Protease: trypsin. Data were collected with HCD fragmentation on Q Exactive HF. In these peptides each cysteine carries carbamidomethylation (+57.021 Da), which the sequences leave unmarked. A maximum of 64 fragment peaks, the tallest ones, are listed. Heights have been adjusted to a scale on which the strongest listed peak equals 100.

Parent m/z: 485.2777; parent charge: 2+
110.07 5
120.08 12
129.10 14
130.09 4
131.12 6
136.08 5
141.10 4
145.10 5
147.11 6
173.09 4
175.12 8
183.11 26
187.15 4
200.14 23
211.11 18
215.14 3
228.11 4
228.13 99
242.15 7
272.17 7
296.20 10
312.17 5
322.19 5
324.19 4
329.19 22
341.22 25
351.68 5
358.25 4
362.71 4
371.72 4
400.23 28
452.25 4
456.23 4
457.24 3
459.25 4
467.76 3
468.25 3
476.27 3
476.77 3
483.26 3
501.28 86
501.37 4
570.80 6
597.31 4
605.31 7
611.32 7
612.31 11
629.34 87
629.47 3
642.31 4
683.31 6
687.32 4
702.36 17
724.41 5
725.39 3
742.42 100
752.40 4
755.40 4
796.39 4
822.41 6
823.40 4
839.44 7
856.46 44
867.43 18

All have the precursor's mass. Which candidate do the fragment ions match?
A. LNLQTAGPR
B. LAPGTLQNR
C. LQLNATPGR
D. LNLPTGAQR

The answer is A. Match counts for b and y ions: 11 for A, 2 for B, 5 for C and 7 for D.

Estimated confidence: 99%
Annotation:
y7 742.42
b2 228.13
y6 629.34
y5 501.28
y8 856.46
y4 400.23
b3 341.22
a2 200.14
y3 329.19
b2-NH3 211.11
y6-NH3 612.31
y1 175.12
y6-H2O 611.32
int(LQ) 242.15
y8-NH3 839.44
y2 272.17
int(TA-CO) 145.10
y7-H2O 724.41
y3-NH3 312.17
y7-H2O++ 362.71
b3-NH3 324.19
int(TA) 173.09
b4-NH3 452.25
y7++ 371.72
int(NLQT) 457.24
y5-H2O 483.26
p-NH3++ 476.77
y7-NH3 725.39
p-H2O++ 476.27